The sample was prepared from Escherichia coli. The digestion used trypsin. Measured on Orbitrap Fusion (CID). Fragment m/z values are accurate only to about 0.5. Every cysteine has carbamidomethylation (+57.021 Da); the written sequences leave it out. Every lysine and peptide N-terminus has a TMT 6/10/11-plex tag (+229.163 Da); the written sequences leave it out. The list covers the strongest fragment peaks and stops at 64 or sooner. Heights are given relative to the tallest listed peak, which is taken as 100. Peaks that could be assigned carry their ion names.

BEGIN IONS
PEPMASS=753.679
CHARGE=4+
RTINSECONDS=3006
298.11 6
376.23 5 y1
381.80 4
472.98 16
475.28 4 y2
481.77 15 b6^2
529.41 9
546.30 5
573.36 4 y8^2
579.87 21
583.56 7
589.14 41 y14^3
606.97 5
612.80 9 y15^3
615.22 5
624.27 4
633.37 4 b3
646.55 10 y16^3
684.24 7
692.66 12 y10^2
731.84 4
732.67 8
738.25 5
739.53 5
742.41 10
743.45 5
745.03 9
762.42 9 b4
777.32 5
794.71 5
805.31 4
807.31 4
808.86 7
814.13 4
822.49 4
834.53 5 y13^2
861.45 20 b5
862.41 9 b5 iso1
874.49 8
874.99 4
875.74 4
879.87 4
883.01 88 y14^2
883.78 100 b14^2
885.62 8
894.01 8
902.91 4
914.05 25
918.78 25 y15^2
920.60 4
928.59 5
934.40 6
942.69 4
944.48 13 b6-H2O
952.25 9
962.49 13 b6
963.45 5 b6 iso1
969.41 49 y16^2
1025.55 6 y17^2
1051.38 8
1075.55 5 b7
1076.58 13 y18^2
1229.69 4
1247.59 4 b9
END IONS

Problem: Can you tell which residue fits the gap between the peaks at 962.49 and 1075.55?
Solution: Peak-to-peak difference 113.06; matches leucine or isoleucine (L/I), residue mass 113.08.

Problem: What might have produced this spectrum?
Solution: FQQEVTITAPNGLHTRPAAQFVK
Confidence in the match: 0.99

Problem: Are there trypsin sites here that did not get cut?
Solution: Missed cleavages: none.

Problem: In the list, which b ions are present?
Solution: b3, b4, b5, b6, b7, b9 and b14.

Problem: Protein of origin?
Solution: Phosphocarrier protein HPr (ptsH, P0AA06), residues 2 to 24.

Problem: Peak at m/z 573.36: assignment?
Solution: The ion observed at m/z 573.36 is y8^2. It represents the last 8 residues (RPAAQFVK), charge 2+.